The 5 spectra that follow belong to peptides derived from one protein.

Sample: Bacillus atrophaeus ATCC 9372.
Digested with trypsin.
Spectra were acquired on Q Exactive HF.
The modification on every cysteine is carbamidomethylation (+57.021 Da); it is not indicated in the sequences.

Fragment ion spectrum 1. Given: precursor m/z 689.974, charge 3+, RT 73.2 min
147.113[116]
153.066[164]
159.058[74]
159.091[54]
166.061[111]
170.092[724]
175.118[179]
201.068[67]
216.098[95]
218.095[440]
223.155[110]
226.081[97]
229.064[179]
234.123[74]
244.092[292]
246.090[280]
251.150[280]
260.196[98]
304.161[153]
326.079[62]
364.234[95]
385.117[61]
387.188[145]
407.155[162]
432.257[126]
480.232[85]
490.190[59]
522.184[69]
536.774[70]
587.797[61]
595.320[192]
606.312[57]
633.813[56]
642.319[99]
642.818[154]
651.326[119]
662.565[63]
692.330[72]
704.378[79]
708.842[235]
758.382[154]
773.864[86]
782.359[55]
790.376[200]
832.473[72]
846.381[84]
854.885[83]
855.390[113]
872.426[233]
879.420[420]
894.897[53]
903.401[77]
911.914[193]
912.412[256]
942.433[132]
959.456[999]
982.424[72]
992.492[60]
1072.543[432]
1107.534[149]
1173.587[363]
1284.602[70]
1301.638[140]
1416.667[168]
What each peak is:
ion	m/z
y1	175.118
y2	304.161
y3	432.257
y4	595.320
y5	758.382
y6	872.426
y7	959.456
y7(2+)	480.232
y8	1072.543
y8(2+)	536.774
y9	1173.587
y10	1301.638
y10(2+)	651.326
y11	1416.667
y11(2+)	708.842
y12(2+)	790.376
y13(2+)	854.885
y14(2+)	911.914
b2	246.090
y6-NH3	855.390
y7-NH3	942.433
y10-H2O(2+)	642.319
y10-NH3(2+)	642.818
y13-NH3(2+)	846.381
y14-NH3(2+)	903.401
b2-NH3	229.064
a2	218.095
internal NE-CO	216.098
internal NE-H2O	226.081
internal NE	244.092
internal NEY	407.155
internal NEYD	522.184
y14(2+) M+1	912.412
Suggested sequence: NMNEYDQTISNYYKER (99%)

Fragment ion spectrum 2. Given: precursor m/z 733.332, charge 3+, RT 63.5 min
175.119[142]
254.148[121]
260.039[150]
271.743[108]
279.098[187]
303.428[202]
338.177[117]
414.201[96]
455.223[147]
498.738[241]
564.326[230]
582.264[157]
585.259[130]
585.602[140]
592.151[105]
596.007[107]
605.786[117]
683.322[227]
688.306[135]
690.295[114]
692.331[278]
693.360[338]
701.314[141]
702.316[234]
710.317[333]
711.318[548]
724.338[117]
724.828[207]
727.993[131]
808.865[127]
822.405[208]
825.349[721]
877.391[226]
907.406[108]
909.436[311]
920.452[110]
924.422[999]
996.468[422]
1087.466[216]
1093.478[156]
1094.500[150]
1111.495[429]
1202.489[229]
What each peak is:
ion	m/z
y4	564.326
y5	693.360
y6	822.405
y7	909.436
y7(2+)	455.223
y8	996.468
y8(2+)	498.738
y9	1111.495
y13(2+)	808.865
y14(2+)	877.391
b5	582.264
b6	711.318
b7	825.349
b8	924.422
b9	1087.466
b10	1202.489
y5-H2O(2+)	338.177
y9-H2O	1093.478
b8-NH3	907.406
a3	254.148
internal YD	279.098
Suggested sequence: [Gln->pyro-Glu]-QAVYHENVYDSSEENFRK (99%)

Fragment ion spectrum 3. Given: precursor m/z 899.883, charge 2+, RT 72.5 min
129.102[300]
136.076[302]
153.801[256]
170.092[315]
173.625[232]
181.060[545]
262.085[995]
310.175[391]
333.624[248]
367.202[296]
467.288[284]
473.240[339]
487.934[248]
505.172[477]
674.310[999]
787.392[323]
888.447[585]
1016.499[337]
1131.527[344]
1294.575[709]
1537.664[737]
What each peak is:
ion	m/z
y2	310.175
y3	473.240
y5	674.310
y6	787.392
y7	888.447
y8	1016.499
y9	1131.527
y10	1294.575
y12	1537.664
b2	262.085
b4	505.172
y1-H2O	129.102
immonium Y	136.076
Suggested sequence: NM[Oxidation]NEYDQTISNYYK (99%)

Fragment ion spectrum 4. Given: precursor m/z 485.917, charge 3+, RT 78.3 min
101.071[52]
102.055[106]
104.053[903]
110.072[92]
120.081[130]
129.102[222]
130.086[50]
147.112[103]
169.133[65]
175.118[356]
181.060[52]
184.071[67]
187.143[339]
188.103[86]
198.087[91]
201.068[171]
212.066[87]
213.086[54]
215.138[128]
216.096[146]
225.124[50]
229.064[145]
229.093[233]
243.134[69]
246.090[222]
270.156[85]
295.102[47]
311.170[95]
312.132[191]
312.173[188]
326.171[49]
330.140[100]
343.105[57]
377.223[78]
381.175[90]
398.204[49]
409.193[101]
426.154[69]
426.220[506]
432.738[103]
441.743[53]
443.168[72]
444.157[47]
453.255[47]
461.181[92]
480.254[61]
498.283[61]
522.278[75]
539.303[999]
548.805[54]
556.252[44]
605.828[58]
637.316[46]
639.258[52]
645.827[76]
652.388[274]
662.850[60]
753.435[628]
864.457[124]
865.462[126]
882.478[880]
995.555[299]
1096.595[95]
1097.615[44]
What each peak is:
ion	m/z
y1	175.118
y2	312.173
y3	426.220
y4	539.303
y4(2+)	270.156
y5	652.388
y6	753.435
y6(2+)	377.223
y7	882.478
y7(2+)	441.743
y8	995.555
y8(2+)	498.283
y9(2+)	548.805
y10(2+)	605.828
y11(2+)	662.850
b2	246.090
b4	461.181
y3-NH3	409.193
y4-NH3	522.278
y7-H2O	864.457
y7-H2O(2+)	432.738
b2-NH3	229.064
b3-NH3	343.105
b4-H2O	443.168
b4-NH3	444.157
b5-H2O	556.252
internal TI-CO	187.143
internal NT-CO	188.103
internal NT-H2O	198.087
internal TI	215.138
internal NT	216.096
internal IE-H2O	225.124
internal NN	229.093
internal IE	243.134
internal NNT	330.140
immonium E	102.055
immonium M	104.053
immonium H	110.072
y7-H2O M+1	865.462
Suggested sequence: MNNTIETILNHR (99%)

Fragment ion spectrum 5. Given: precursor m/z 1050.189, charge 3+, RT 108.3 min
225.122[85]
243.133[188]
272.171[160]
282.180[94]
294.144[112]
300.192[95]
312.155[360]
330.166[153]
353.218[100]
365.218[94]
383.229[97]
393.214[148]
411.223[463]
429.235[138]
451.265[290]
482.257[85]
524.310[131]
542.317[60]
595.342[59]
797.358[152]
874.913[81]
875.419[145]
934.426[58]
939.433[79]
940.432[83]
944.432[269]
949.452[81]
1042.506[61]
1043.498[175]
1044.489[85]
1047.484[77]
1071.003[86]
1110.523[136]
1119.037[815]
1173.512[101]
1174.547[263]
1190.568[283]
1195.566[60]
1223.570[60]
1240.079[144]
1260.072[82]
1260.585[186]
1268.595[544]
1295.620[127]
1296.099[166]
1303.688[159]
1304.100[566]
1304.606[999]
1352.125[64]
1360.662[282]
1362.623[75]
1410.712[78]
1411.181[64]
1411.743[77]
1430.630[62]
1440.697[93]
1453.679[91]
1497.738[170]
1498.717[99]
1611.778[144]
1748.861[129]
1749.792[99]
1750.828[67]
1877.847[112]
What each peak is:
ion	m/z
y3	451.265
y6	797.358
y7	944.432
y8	1043.498
y9	1190.568
y11	1440.697
y12	1497.738
y13	1611.778
y14	1748.861
y14(2+)	874.913
y15	1877.847
y15(2+)	939.433
y18(2+)	1119.037
y20(2+)	1240.079
y21(2+)	1268.595
y22(2+)	1304.100
y23(2+)	1360.662
y25(2+)	1453.679
b2	243.133
b3	330.166
b4	429.235
b5	542.317
y18-NH3(2+)	1110.523
y19-NH3(2+)	1174.547
y21-NH3(2+)	1260.072
y22-NH3(2+)	1295.620
y23-NH3(2+)	1352.125
b2-H2O	225.122
b3-H2O	312.155
b4-H2O	411.223
b5-H2O	524.310
b6-H2O	595.342
precursor-NH3(3+)	1044.489
internal LSV-H2O	282.180
internal LSV	300.192
y14(2+) M+1	875.419
y22(2+) M+1	1304.606
Suggested sequence: ELSVLAGNQPYVEHNGHLFVFCADLYR (90%)

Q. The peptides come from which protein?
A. NfrA (BATR1942_16965, A0ABM5M2L0).

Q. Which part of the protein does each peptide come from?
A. MNNTIETILNHR (1-12), ELSVLAGNQPYVEHNGHLFVFCADLYR (59-85), QAVYHENVYDSSEENFRK (179-196), NMNEYDQTISNYYK (197-210), NMNEYDQTISNYYKER (197-212).

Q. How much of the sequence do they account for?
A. Coverage = 73/249 residues = 29%.